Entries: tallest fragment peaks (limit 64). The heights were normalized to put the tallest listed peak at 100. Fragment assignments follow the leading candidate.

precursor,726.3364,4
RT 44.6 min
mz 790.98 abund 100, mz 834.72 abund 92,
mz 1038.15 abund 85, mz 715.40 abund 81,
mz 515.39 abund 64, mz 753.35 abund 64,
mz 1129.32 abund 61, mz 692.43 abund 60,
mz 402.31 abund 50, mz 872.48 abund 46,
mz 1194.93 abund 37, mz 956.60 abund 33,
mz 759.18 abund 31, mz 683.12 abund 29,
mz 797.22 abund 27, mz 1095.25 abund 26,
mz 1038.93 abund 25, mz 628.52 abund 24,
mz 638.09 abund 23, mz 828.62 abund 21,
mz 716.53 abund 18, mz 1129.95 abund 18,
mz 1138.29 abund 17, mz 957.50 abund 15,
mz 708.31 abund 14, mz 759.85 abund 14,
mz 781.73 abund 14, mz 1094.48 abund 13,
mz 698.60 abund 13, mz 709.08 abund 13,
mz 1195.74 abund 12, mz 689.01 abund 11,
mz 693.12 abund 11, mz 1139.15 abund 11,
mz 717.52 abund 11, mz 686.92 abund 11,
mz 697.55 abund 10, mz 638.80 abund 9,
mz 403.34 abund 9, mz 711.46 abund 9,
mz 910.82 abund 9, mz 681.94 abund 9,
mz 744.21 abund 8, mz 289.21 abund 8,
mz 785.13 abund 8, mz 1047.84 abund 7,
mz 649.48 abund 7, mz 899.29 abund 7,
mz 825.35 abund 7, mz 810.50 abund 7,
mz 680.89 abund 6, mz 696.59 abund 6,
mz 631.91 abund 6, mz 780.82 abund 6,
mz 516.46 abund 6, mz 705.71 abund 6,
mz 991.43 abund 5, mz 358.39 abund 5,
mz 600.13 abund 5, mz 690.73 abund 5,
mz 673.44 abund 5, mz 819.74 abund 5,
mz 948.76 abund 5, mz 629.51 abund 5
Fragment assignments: 834.72 -> b13++ or b20+++, 1038.15 -> b16++, 715.40 -> y6+, 515.39 -> y4+, 692.43 -> b16+++, 402.31 -> y3+, 872.48 -> b21+++, 1194.93 -> b19++, 956.60 -> b15++, 759.18 -> b18+++, 628.52 -> y5+, 638.09 -> b15+++, 828.62 -> y7+, 716.53 -> y6+ iso1, 1138.29 -> b18++, 1094.48 -> b17++, 697.55 -> y6-H2O+, 403.34 -> y3+ iso1, 289.21 -> y2+, 785.13 -> y19+++, 825.35 -> b13-H2O++, 810.50 -> y7-H2O+, 516.46 -> y4+ iso1, 358.39 -> y6++, 629.51 -> y5+ iso1
Candidate sequences:
- C(cam)C(cam)TKPESE(me)RM(ox)PC(cam)TEDYLSLILNR	30%
- C(cam)C(cam)TKPE(me)SERM(ox)PC(cam)TEDYLSLILNR	20%
- C(cam)C(cam)TKPESER(me)M(ox)PC(cam)TEDYLSLILNR	15%
- C(cam)C(cam)TKPESERM(ox)PC(cam)TE(me)DYLSLILNR	10%
Neutral mass: 2901.316 Da

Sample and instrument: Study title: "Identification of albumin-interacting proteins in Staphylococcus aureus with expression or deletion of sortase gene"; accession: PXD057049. Sample source (organism): Staphylococcus aureus. The sample: genotype: wild type; treatment: albumin bait; extract: albumin pull-down. For digestion, trypsin was used. Fragmentation was carried out by CID, with LTQ Orbitrap Elite as the instrument. Fragments were measured at unit resolution, so match them within 0.5 m/z.